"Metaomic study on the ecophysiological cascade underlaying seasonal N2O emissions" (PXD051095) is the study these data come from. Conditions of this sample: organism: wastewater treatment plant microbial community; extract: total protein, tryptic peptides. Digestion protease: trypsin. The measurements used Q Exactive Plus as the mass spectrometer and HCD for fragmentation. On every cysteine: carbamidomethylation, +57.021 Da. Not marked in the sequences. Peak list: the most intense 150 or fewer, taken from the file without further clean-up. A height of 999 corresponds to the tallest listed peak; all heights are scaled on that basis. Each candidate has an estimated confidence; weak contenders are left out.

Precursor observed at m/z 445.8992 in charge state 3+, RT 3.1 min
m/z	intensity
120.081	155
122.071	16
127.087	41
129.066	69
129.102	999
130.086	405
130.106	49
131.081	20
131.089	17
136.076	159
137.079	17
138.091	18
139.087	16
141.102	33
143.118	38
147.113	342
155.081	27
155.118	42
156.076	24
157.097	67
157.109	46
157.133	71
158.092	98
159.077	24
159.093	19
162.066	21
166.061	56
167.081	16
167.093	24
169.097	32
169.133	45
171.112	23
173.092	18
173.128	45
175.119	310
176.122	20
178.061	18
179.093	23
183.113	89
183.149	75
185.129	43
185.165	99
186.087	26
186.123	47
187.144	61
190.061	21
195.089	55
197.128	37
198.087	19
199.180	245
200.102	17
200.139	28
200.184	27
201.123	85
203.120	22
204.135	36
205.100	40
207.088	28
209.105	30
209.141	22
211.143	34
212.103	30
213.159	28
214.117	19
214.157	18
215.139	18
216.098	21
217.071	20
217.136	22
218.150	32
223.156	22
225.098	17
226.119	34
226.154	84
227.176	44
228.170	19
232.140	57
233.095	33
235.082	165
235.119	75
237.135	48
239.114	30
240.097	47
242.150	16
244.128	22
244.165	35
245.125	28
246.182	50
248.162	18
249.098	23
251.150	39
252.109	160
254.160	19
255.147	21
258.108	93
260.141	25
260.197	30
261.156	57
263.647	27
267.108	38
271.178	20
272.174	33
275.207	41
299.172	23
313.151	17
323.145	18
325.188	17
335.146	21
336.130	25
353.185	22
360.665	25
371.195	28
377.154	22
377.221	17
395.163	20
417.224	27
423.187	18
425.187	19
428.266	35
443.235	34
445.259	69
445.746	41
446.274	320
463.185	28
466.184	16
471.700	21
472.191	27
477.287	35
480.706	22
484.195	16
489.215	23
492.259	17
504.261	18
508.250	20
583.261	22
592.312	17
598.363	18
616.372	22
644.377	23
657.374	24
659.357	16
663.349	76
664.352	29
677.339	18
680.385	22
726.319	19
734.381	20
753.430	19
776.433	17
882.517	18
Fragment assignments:
y1+	147.113
y2+	246.182
y4++	244.165
y5+	616.372
y6+	753.430
b2+	252.109
b4+	484.195
b5+	583.261
b6++	360.665
b7++	425.187
b8++	489.215
y1-H2O+	129.102
y1-NH3+	130.086
y2-H2O+	228.170
b2-NH3+	235.082
b3-H2O+	335.146
b3-NH3+	336.130
b4-H2O+	466.184
b8-NH3++	480.706
internal EQL-H2O	353.185
internal EQL	371.195
internal HEQL	508.250
y1-H2O+ iso1	130.106
y1-NH3+ iso1	131.089
Putative peptide: NHTMVHEQLVK
Reliability: 99%
Other contenders: none in contention
Chemical formula: C57H94N18O17S
Monoisotopic mass: 1334.6765 Da
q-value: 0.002
From protein: Citrate synthase (gltA, A0A6A7RYD4)
Neutral mass: 1334.676 Da